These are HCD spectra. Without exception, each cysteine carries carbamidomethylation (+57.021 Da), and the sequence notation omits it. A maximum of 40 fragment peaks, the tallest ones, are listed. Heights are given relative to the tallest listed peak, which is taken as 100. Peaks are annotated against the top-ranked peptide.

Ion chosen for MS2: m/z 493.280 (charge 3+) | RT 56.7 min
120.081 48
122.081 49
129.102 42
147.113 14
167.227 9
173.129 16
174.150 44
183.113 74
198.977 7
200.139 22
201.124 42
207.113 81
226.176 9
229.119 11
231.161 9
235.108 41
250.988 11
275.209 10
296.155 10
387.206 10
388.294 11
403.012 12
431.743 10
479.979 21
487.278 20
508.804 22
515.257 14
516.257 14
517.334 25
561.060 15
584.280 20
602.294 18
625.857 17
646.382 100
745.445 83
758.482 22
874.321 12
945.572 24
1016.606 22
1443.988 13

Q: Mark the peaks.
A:
* 147.113 = y1 +K
* 275.209 = y2 +K
* 388.294 = y3 +L
* 517.334 = y4 +E
* 646.382 = y5 +E
* 745.445 = y6 +V
* 945.572 = y8 +SL
* 1016.606 = y9 +A
* 508.804 = y9^2+
* 625.857 = y11^2+ +SF
* 129.102 = y1-18
* 515.257 = b5-18
* 602.294 = b6-18
* 200.139 = a2
* 487.278 = prec-18^3+
* 173.129 = internal SL-28
* 183.113 = internal SL-18
* 201.124 = internal SL
* 207.113 = internal SF-28
* 229.119 = internal VE
* 235.108 = internal SF
* 120.081 = immonium F

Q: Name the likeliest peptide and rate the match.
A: QVSFASLVEELKK (0.99)

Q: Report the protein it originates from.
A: Kinectin (KTN1, Q86UP2), residues 789 to 801.